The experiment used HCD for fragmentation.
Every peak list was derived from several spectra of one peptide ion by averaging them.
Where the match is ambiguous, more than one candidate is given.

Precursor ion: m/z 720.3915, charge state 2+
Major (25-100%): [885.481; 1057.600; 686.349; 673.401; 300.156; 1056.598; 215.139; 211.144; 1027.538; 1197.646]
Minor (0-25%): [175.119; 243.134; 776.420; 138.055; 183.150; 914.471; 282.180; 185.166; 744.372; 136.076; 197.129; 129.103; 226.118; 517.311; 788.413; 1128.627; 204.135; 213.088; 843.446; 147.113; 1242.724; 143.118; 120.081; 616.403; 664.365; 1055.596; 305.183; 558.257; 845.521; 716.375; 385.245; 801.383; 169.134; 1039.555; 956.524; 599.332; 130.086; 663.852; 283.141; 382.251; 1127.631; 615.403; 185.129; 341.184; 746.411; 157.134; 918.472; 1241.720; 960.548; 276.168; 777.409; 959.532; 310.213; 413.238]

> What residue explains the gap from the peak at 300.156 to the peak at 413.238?
Between the peaks lies a gap of 113.082, matching leucine or isoleucine (L/I), for which the residue mass is 113.084.

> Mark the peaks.
300.156,b3+
215.139,a2+
1027.538,y9+
1197.646,y11+
243.134,b2+
776.420,b7+
914.471,y8+
136.076,Y immonium
129.103,y1-H2O+
204.135,y2+
147.113,y1+
664.365,y6+
305.183,y3+
385.245,a4+
801.383,y7+
599.332,y11++
130.086,y1-NH3+
663.852,y12++
413.238,b4+

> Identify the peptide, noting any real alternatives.
LEGILLDPVYTGK, carrying a sodium ion in place of a proton (+21.982 Da) at an undetermined site (confidence 0.99)

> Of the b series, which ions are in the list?
b2, b3, b4 and b7.